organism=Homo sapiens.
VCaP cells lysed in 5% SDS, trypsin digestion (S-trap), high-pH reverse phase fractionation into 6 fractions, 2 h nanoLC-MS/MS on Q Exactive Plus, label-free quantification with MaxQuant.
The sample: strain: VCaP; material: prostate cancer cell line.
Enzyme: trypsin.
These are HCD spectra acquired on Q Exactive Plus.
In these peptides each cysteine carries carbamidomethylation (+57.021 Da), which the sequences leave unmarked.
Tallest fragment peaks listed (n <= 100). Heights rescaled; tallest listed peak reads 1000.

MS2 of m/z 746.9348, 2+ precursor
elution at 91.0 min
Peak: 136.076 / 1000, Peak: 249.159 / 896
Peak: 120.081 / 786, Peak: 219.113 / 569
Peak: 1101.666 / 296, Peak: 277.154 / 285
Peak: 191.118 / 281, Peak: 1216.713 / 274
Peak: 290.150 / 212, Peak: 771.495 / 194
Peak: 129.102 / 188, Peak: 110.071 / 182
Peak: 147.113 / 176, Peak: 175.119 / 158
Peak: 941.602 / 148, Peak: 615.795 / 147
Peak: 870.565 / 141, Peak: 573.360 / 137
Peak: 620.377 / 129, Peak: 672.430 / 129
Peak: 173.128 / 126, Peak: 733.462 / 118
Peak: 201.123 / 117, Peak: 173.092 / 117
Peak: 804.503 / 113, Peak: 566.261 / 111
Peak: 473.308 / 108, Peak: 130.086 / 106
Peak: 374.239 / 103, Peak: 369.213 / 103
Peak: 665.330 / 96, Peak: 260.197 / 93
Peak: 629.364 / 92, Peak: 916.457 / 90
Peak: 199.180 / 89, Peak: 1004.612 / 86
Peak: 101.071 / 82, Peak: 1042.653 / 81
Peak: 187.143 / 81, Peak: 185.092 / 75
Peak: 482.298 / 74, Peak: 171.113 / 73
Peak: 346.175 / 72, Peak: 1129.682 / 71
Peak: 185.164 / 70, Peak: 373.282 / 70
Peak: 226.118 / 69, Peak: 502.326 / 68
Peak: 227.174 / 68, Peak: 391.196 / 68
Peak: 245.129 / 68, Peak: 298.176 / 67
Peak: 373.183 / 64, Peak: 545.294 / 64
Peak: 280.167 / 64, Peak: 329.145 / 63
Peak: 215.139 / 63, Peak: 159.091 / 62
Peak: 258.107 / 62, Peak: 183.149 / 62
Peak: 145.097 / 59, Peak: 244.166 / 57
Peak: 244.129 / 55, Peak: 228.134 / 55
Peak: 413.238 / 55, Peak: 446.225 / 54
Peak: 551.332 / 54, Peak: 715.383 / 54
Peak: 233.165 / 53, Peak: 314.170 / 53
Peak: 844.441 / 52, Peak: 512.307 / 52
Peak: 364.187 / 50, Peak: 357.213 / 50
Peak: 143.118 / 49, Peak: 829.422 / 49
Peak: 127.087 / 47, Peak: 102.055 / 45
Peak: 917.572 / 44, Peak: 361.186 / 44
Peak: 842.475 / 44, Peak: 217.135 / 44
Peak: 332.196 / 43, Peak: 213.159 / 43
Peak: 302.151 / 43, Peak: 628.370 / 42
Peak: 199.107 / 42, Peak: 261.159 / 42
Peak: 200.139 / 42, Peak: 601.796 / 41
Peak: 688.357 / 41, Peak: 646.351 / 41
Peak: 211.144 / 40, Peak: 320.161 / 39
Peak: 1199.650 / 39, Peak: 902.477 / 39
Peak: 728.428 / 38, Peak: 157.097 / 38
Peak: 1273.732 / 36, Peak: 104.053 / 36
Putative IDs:
#1 YLSSTAVVVAELLK, 0.99
Elemental formula: C69H117N15O21
Mass error: +0.1 ppm
Share of listed intensity explained: 38%
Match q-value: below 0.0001
From protein: UDP-N-acetylglucosamine transporter (SLC35A3, Q9Y2D2)
Precursor neutral mass: 1491.855 Da
Annotation:
mz,ion
147.113,y1
260.197,y2
373.282,y3
502.326,y4
573.360,y5
672.430,y6
771.495,y7
870.565,y8
941.602,y9
1042.653,y10
1129.682,y11
1216.713,y12
277.154,b2
364.187,b3
129.102,y1-H2O
130.086,y1-NH3
346.175,b3-H2O
249.159,a2
314.170,int(AEL)
413.238,int(VAEL)
102.055,imm. E
136.076,imm. Y